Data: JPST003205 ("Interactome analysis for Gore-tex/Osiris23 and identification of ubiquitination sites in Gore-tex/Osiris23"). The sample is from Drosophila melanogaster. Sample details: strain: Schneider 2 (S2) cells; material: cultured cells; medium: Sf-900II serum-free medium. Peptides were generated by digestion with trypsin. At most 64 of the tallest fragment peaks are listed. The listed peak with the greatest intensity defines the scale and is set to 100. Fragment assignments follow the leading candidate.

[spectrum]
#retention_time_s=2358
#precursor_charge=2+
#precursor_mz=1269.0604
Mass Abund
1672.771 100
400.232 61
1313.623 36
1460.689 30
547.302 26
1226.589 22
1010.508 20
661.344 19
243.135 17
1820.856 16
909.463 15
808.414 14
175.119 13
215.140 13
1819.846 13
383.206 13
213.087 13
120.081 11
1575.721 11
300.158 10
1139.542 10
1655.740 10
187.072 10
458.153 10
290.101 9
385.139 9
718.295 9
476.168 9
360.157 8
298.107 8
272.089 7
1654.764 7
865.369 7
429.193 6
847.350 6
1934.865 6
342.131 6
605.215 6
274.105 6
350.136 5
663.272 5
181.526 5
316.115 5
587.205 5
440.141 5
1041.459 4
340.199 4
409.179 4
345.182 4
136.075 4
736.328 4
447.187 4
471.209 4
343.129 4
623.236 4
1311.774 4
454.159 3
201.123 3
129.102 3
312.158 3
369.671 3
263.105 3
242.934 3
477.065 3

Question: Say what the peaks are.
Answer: {"175.119": "y1", "400.232": "y4", "547.302": "y5", "661.344": "y6", "808.414": "y7", "909.463": "y8", "1010.508": "y9", "1139.542": "y10", "1226.589": "y11", "1313.623": "y12", "1460.689": "y13", "1575.721": "y14", "1672.771": "y15", "1819.846": "y16", "1934.865": "y17", "243.135": "b2", "300.158": "b3", "718.295": "b7", "865.369": "b8", "383.206": "y4-NH3", "1654.764": "y15-H2O", "1655.740": "y15-NH3", "847.350": "b8-H2O", "215.140": "a2", "187.072": "internal EG", "213.087": "internal PD", "263.105": "internal DF", "272.089": "internal SSD-H2O", "274.105": "internal GES", "290.101": "internal SSD", "298.107": "internal EGE-H2O", "316.115": "internal EGE", "350.136": "internal SDF", "360.157": "internal DFP", "447.187": "internal SDFP", "120.081": "F immonium", "1820.856": "y16 13C"}

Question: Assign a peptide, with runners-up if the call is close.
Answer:
- LEGESSDFPDFSSETTFNFPGAR - near certain

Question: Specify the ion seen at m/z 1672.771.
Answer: m/z 1672.771, ion y15, the last 15 residues (PDFSSETTFNFPGAR), charge 1+.